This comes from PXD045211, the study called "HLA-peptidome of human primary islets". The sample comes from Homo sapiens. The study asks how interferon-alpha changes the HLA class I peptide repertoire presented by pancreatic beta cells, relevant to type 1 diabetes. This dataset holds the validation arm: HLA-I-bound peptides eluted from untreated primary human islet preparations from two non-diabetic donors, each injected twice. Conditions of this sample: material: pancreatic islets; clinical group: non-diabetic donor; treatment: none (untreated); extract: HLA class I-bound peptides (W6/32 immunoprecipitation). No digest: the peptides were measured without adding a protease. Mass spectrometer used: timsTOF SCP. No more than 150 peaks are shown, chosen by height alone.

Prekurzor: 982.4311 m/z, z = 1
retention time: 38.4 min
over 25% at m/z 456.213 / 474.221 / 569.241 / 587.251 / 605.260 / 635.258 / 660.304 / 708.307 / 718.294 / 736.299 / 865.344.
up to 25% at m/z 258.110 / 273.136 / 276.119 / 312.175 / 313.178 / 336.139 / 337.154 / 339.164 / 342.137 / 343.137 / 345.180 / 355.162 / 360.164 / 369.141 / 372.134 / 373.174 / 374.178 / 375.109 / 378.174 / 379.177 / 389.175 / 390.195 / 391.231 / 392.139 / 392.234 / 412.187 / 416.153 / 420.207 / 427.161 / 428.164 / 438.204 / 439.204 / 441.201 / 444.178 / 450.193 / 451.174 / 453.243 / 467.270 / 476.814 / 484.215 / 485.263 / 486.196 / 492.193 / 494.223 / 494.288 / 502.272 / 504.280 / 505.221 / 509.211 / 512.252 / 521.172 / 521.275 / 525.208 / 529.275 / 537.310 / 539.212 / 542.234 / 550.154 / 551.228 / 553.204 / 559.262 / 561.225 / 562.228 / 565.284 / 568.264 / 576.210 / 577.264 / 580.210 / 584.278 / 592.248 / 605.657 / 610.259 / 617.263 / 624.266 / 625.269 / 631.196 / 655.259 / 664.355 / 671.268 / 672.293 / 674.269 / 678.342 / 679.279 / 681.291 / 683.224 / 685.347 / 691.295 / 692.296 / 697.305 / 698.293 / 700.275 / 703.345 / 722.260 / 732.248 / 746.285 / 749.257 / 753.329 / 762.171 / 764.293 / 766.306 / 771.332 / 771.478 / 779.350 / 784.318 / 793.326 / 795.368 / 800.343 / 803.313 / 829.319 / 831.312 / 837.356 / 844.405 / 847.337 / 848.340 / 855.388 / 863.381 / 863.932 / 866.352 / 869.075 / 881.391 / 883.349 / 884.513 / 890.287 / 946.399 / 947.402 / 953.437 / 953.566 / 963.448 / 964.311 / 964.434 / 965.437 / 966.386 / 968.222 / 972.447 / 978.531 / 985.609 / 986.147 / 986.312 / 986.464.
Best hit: TPSSTMMEV (confidence 99%)
Modifications: none; Molecular formula: C39H67N9O16S2; Precursor error: +9.3 ppm; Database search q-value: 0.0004; Protein match: Ubiquitin-associated protein 2-like (UBAP2L, Q14157); Residues: 425-433; Species: Homo sapiens; Order taken from the database: none
Assigned peaks:
258.110,internal-SST-H2O
276.119,internal-SST
345.180,a4
355.162,b4-H2O
360.164,y3-H2O
373.174,b4
374.178,b4 13C
378.174,y3
451.174,internal-STMM
456.213,b5-H2O
474.221,b5
509.211,y4
577.264,a6
587.251,b6-H2O
592.248,y5-H2O
605.260,b6
610.259,y5
635.258,internal-PSSTMM
679.279,y6-H2O
708.307,a7
718.294,b7-H2O
736.299,b7
766.306,y7-H2O
784.318,y7
837.356,a8
847.337,b8-H2O
848.340,b8-H2O 13C
863.381,y8-H2O
865.344,b8
866.352,b8 13C
881.391,y8